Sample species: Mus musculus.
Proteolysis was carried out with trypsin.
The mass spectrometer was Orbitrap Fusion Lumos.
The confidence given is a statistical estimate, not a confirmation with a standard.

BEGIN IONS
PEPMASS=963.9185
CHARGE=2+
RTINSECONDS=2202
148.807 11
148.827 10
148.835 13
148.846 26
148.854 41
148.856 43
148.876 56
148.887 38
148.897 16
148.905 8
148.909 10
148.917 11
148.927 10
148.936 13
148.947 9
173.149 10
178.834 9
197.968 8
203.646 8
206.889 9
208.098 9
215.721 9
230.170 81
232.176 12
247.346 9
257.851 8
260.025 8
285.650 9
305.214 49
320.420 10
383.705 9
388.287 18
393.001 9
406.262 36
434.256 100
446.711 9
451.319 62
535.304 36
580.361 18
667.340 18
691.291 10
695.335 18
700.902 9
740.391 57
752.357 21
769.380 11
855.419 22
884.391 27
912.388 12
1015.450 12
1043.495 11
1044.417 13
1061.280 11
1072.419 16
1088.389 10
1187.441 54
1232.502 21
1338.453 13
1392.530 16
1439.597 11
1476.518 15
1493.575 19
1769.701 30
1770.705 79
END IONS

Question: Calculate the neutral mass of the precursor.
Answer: In daltons, 1925.822, from (m/z − 1.00728) × 2.

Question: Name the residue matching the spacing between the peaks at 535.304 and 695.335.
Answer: The two peaks differ by 160.031; this matches cysteine (C) with carbamidomethylation, residue mass 160.031.

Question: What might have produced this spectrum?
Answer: (tmtpro)-ETC(cam)GC(cam)C(cam)DC(cam)EK(tmtpro) 99%

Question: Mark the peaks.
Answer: 451.32 = y1+ +K(tmtpro); 580.36 = y2+ +E; 740.39 = y3+ +C(cam); 855.42 = y4+ +D; 1015.45 = y5+ +C(cam); 1232.50 = y7+ +GC(cam); 1392.53 = y8+ +C(cam); 1493.58 = y9+ +T; 434.26 = b1+ +(tmtpro)-E; 535.30 = b2+ +T; 695.34 = b3+ +C(cam); 752.36 = b4+ +G; 912.39 = b5+ +C(cam); 1072.42 = b6+ +C(cam); 1187.44 = b7+ +D; 1476.52 = b9+ +C(cam)E; 406.26 = a1+; 667.34 = a3+; 884.39 = a5+; 1044.42 = a6+; 305.21 = intact tag

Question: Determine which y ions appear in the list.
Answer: y1, y2, y3, y4, y5, y7, y8 and y9.

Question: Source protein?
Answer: Collagen alpha-2(VI) chain (Col6a2, Q02788), residues 615 to 624.

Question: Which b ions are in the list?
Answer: b1, b2, b3, b4, b5, b6, b7 and b9.